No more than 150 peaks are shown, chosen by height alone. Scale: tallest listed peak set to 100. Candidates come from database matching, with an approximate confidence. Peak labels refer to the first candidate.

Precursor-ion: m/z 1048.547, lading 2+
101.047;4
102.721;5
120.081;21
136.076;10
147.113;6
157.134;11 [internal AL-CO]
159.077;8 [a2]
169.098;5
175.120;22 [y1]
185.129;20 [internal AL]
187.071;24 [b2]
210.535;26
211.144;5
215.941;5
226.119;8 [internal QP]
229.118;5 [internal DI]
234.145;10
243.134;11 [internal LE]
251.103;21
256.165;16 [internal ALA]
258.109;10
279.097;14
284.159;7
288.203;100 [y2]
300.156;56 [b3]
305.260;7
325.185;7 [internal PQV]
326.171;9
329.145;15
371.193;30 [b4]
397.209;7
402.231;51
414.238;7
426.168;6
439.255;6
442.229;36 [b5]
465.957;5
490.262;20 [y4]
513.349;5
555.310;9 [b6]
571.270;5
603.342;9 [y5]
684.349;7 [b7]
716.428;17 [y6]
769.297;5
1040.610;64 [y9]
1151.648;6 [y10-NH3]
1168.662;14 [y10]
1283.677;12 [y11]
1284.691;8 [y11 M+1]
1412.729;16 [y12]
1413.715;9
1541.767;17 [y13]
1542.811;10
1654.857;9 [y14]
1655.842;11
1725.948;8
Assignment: DALAALEEDQPQVLISDIR
Reliability: very strong, 99%
Modifications: none
Theoretical neutral mass: 2095.0797 Da
Explained intensity: 64%
Cleavages seen: 14 of 18
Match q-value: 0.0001
Observed mass: 2095.079 Da
Stretches of unproven order: D1-A2, P11-V13, S16-D17

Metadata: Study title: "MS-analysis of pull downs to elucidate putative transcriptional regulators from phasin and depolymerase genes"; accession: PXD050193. Organism of origin: Cupriavidus necator H16. Promoter pull-down assays with crude protein extracts of a Ralstonia eutropha (Cupriavidus necator) H16-derived PHA copolymer-producing strain were used to find putative transcriptional regulators of the phasin gene phaP1 and the depolymerase genes phaZ3 and phaZ5. Extracts came from the growth phase (24 h, basal PHA) and the PHA-accumulation phase (72 h) on canola oil. Experimental condition: strain: Re2058/pCB113 (derived from H16); material: promoter pull-down eluate from crude protein extract; medium: mineral salts medium with canola oil and urea; treatment: promoter DNA pull-down. The digestion used trypsin. For these measurements the instrument was Q Exactive HF. Note that fragments of known charge are reported as if singly charged.